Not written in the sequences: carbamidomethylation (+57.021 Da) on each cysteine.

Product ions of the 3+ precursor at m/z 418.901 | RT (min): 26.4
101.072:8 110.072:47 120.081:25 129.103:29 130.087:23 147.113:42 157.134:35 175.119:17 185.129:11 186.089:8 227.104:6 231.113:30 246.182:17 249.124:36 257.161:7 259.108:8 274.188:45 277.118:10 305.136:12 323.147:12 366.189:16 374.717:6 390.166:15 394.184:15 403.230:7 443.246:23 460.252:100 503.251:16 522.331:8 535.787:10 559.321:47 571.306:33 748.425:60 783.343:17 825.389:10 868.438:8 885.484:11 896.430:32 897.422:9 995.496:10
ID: LAGQHPEYLVK
Match confidence: near certain, 99%
Matched intensity: 54% | Backbone bonds with an ion: 8 of 10
Identified fragments:
101.07: Q immonium
110.07: H immonium
129.10: y1-H2O
130.09: y1-NH3
147.11: y1
157.13: a2
185.13: b2
186.09: int(GQ)
227.10: int(PE)
246.18: y2
323.15: int(GQH)
374.72: y6++
390.17: int(PEY)
394.18: int(AGQH)
443.25: y7++
503.25: int(PEYL)
522.33: y4
535.79: y9++
571.31: y10++
748.43: y6
868.44: a8
885.48: y7
896.43: b8

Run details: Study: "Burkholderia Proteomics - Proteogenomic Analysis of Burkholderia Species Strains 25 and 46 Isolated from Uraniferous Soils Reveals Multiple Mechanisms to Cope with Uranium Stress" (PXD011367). In terms of species, the sample is from Burkholderia sp. H5.7(2011). Sample details: strain: SRS-46; genome: SAMN08567954; material: cells; treatment: untreated (no uranium); dose: 0 µM uranium; time: 1 day; medium: 4 M medium with 0.04% yeast extract. Proteolysis: trypsin. Spectra were acquired on Q Exactive.